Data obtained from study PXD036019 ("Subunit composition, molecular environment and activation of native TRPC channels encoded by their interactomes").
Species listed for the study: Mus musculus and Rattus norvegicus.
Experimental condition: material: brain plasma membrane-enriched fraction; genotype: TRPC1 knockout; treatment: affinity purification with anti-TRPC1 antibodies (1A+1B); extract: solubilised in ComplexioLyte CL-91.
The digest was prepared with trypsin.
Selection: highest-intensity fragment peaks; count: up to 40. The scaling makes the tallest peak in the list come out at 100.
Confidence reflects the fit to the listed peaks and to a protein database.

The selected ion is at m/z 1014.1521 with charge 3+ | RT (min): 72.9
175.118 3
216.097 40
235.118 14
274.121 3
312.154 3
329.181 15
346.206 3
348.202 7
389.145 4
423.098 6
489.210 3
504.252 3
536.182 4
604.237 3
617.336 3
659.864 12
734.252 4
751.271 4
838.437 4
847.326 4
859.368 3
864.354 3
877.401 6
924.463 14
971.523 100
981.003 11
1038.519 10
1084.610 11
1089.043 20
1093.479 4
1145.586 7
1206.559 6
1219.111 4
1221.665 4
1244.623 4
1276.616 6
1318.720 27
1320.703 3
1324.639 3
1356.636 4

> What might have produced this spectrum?
TNLC[Carbamidomethyl]DM[Oxidation]ITDLGDDELPHIPSGIINQSR
Reliability: very strong

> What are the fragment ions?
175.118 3 y1
216.097 40 b2
235.118 14 internal-PH
274.121 3 internal-LC[Carbamidomethyl]
312.154 3 b3-NH3
329.181 15 b3
346.206 3 n/a
348.202 7 internal-LPH
389.145 4 internal-LC[Carbamidomethyl]D
423.098 6 internal-C[Carbamidomethyl]DM[Oxidation]
489.210 3 b4
504.252 3 y4
536.182 4 internal-LC[Carbamidomethyl]DM[Oxidation]
604.237 3 b5
617.336 3 y5
659.864 12 y12^2
734.252 4 b6-NH3
751.271 4 b6
838.437 4 y15^2
847.326 4 b7-NH3
859.368 3 n/a
864.354 3 b7
877.401 6 n/a
924.463 14 y17^2
971.523 100 y9
981.003 11 y18^2
1038.519 10 y19^2
1084.610 11 y10
1089.043 20 y20^2
1093.479 4 n/a
1145.586 7 y21^2
1206.559 6 n/a
1219.111 4 y22^2
1221.665 4 y11
1244.623 4 y23-CH4SO^2
1276.616 6 y23^2
1318.720 27 y12
1320.703 3 n/a
1324.639 3 y24-CH4SO^2
1356.636 4 y24^2

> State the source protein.
Striatin-3 (Strn3, Q9ERG2, Mus musculus), residues 370 to 396 (shared; other genes: 1).

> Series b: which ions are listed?
b2, b3, b4, b5, b6 and b7.

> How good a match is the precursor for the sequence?
The calculated value is m/z 1014.1499, and the resulting error is +2.2 ppm.

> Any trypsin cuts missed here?
No missed sites.